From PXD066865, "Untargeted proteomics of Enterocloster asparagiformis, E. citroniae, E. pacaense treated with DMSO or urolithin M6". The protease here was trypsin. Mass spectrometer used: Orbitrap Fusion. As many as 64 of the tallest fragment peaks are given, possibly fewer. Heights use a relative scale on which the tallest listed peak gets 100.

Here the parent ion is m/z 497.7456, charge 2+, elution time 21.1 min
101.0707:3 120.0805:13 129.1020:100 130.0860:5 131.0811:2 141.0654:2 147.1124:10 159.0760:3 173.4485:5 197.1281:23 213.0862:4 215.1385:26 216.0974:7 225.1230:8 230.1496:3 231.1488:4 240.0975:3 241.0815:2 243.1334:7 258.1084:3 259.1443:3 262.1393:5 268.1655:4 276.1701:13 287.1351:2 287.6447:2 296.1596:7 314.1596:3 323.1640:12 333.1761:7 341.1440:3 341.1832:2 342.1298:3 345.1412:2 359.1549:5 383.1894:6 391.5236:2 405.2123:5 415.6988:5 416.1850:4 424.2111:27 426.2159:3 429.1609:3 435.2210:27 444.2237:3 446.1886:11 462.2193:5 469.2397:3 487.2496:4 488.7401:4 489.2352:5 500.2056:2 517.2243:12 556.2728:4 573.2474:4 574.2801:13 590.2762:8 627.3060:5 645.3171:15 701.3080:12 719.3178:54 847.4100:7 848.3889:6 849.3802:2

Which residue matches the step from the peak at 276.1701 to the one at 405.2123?
The observed gap, 129.0422, agrees with the residue mass of glutamate (E), 129.0426.

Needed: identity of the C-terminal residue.
Residue: lysine (K).

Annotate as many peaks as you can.
147.1124 y1, 262.1393 y2, 333.1761 y3, 462.2193 y4, 590.2762 y5, 719.3178 y6, 847.4100 y7, 424.2111 y7++, 276.1701 b2, 405.2123 b3, 129.1020 y1-H2O, 130.0860 y1-NH3, 573.2474 y5-NH3, 701.3080 y6-H2O, 415.6988 y7-NH3++, 259.1443 b2-NH3, 488.7401 parent-H2O++, 489.2352 parent-NH3++, 101.0707 imm Q, 120.0805 imm F

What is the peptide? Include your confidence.
FKEQEADK
Probability: 0.99

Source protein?
NADH peroxidase (ABID13_001889, A0A3E2VDV0, Enterocloster citroniae), residues 32 to 39; it is shared, with other genes numbering 3.